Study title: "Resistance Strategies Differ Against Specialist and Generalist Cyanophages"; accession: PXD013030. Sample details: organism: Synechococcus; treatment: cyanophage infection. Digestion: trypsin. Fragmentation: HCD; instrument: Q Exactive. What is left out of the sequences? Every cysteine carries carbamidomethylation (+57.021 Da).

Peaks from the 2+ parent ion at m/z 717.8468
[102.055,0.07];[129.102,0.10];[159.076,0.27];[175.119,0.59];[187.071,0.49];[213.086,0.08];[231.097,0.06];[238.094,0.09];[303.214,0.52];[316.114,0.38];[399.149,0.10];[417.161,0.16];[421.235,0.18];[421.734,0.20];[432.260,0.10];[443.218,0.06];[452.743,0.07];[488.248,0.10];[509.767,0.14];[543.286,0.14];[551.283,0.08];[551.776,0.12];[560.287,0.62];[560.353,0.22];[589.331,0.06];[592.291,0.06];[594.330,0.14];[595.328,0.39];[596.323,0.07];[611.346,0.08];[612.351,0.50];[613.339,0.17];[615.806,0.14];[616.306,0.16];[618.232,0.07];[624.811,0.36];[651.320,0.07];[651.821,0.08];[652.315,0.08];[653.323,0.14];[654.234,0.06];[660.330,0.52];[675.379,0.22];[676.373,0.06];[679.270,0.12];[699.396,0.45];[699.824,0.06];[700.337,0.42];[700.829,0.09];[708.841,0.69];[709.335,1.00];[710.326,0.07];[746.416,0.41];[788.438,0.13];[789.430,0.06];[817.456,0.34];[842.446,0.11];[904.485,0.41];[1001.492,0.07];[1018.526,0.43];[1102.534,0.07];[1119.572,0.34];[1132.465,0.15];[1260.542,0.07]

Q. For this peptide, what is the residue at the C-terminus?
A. Arginine, R.

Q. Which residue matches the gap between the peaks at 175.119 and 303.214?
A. Gap: 128.095 | Match: lysine (K) | Residue mass: 128.095

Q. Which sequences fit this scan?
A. DAETNASADKEKR, fairly confident

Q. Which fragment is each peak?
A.
175.119 → y(1)
303.214 → y(2)
432.260 → y(3)
560.353 → y(4)
675.379 → y(5)
746.416 → y(6)
904.485 → y(8)
452.743 → y(8)^2+
1018.526 → y(9)
509.767 → y(9)^2+
1119.572 → y(10)
560.287 → y(10)^2+
624.811 → y(11)^2+
660.330 → y(12)^2+
187.071 → b(2)
316.114 → b(3)
417.161 → b(4)
1132.465 → b(11)
1001.492 → y(9)-NH3
551.283 → y(10)-H2O^2+
551.776 → y(10)-NH3^2+
615.806 → y(11)-H2O^2+
651.320 → y(12)-H2O^2+
651.821 → y(12)-NH3^2+
399.149 → b(4)-H2O
159.076 → a(2)
708.841 → p-H2O^2+
709.335 → p-NH3^2+
213.086 → internal ET-H2O
231.097 → internal ET
102.055 → imm. E
616.306 → y(11)-H2O^2+ 13C